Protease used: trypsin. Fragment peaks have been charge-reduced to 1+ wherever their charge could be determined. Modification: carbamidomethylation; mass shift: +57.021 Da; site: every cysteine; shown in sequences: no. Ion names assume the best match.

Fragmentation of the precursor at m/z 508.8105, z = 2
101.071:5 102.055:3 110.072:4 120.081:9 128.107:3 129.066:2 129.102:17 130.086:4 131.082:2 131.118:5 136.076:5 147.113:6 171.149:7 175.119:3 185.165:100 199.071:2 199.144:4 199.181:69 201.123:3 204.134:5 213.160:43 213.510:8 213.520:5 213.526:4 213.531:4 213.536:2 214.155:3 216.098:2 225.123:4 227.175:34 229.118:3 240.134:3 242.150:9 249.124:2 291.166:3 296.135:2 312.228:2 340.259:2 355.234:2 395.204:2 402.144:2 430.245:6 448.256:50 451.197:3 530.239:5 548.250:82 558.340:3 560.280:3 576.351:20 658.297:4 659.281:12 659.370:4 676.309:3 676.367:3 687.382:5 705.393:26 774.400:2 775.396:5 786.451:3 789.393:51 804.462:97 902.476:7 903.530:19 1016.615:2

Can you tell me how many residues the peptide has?
Length: 9 residues.

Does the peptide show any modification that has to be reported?
Modifications to report: none.

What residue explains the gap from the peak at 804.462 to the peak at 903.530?
Peak-to-peak difference 99.068; matches valine (V), residue mass 99.068.

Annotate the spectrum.
- 102.055: immonium E
- 120.081: immonium F
- 129.102: y(1)-18
- 130.086: y(1)-17
- 147.113: y(1)
- 171.149: internal VV-28
- 185.165: a(2)
- 199.144: internal VV
- 201.123: internal VE-28
- 204.134: y(2)
- 213.160: b(2)
- 229.118: internal VE
- 312.228: b(3)
- 430.245: y(4)-18
- 448.256: y(4)
- 576.351: y(5)
- 687.382: y(6)-18
- 705.393: y(6)
- 786.451: y(7)-18
- 804.462: y(7)
- 903.530: y(8)
- 1016.615: precursor

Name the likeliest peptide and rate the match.
IVVEKPFGK
ID confidence: near certain, 99%
Other contenders: n/a

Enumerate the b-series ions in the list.
b2 and b3.

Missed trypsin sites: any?
No.

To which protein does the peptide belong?
Glucose-6-phosphate 1-dehydrogenase (LOC104224772, A0A1U7W820, Nicotiana sylvestris), residues 173 to 181; number of other genes with the same peptide: 3.

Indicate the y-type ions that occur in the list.
y1, y2, y4, y5, y6, y7 and y8.